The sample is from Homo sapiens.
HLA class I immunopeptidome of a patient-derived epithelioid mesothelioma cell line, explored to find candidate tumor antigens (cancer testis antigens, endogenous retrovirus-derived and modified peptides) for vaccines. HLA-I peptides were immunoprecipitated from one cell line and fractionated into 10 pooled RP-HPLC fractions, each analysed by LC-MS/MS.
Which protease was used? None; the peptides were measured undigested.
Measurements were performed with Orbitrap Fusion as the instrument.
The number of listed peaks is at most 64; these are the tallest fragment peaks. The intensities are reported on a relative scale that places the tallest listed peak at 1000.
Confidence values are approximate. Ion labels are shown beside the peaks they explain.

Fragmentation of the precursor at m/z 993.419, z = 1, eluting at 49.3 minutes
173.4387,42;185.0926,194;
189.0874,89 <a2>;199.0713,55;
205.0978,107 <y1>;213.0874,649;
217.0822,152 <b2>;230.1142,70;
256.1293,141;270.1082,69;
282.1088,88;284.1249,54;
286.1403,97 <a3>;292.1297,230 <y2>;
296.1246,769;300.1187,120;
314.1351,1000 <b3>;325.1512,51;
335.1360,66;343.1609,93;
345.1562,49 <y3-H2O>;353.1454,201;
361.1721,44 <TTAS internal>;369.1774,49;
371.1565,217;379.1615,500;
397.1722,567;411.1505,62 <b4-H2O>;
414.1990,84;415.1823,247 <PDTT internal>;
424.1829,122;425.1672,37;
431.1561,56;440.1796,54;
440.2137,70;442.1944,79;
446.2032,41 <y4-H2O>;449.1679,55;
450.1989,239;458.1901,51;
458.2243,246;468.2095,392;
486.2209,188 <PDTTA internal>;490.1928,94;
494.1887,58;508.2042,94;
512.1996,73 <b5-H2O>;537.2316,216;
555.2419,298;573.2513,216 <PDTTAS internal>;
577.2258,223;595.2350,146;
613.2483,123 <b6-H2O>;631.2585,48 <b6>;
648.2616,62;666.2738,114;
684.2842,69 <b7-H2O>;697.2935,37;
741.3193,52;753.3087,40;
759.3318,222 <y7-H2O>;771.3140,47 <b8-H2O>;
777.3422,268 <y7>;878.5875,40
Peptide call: SEPDTTASW (strong, 95%)
Modified residues: none | Formula: C42H60N10O18 | Calculated monoisotopic mass: 992.4087 Da | Cleavages seen: 5 of 8 | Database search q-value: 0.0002 | Protein match: Mucin-16 (MUC16, Q8WXI7) | Location: 10591-10599 | Protein's organism: Homo sapiens | Observed mass: 992.412 Da | Order not fixed by the main ion series: S1-E2, D4-T6